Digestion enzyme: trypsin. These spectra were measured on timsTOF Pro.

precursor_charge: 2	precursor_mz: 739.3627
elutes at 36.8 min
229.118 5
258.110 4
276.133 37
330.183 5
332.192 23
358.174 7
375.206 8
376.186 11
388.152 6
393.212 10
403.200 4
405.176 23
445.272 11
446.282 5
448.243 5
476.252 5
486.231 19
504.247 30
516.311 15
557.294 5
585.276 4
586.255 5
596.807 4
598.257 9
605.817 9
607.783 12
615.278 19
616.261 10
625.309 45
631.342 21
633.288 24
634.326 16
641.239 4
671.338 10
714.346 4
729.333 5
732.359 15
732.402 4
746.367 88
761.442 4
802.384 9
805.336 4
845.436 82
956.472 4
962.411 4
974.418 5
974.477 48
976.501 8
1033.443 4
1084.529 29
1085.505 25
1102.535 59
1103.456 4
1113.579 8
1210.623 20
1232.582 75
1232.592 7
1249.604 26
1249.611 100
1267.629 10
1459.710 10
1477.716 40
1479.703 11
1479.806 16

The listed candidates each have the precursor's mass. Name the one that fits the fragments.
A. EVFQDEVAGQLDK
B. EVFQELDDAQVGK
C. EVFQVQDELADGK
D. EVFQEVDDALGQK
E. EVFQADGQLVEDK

Choice D, EVFQEVDDALGQK. A count of matched b and y ions gives 8 for A, 11 for B, 7 for C, 17 for D and 7 for E.

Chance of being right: 0.99
Assignments: 229.118 is b2; 258.110 is int QE; 276.133 is int FQ; 332.192 is y3; 358.174 is b3-H2O; 376.186 is b3; 405.176 is int FQE; 445.272 is y4; 476.252 is a4; 486.231 is b4-H2O; 504.247 is b4; 516.311 is y5; 615.278 is b5-H2O; 616.261 is b5-NH3; 625.309 is y11++; 631.342 is y6; 633.288 is b5; 714.346 is b6-H2O; 729.333 is y7-NH3; 732.359 is b6; 746.367 is y7; 845.436 is y8; 956.472 is y9-H2O; 962.411 is b8; 974.477 is y9; 1033.443 is b9; 1084.529 is y10-H2O; 1085.505 is y10-NH3; 1102.535 is y10; 1232.582 is y11-NH3; 1249.604 is y11; 1477.716 is prec